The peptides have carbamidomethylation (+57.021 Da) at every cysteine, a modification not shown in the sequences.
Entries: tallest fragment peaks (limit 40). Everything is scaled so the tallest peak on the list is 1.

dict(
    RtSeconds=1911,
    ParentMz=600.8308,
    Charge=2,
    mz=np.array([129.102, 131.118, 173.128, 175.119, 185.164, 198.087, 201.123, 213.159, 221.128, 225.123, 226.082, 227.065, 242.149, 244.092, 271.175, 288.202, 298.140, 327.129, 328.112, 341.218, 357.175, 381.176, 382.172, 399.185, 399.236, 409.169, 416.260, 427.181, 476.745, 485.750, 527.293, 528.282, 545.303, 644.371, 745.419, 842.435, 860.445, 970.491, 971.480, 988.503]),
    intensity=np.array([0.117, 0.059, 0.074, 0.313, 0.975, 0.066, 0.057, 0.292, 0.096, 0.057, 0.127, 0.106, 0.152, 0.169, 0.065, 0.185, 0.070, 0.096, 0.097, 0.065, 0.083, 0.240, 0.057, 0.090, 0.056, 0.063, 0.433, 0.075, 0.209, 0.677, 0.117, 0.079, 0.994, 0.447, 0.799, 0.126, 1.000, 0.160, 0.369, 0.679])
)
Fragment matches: 175.12 y1, 288.20 y2, 416.26 y3, 545.30 y4, 644.37 y5, 745.42 y6, 860.45 y7, 988.50 y8, 213.16 b2, 341.22 b3, 271.18 y2-NH3, 399.24 y3-NH3, 527.29 y4-H2O, 842.44 y7-H2O, 970.49 y8-H2O, 971.48 y8-NH3, 485.75 y8-H2O^2, 185.16 a2, 173.13 int. TV-CO, 201.12 int. TV, 242.15 int. LQ, 244.09 int. QD, 357.18 int. LQD
Proposed peptide: VLQDTVEQLR
ID confidence: 99%
Matched intensity: 83% | Cleavages seen: 8 of 9 | Source protein: Methionine--tRNA ligase, cytoplasmic (MARS1, P56192) | Species: Homo sapiens | Order not fixed by the main ion series: V1-L2

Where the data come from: The biological material was derived from Homo sapiens. Note that fragmentation was by HCD.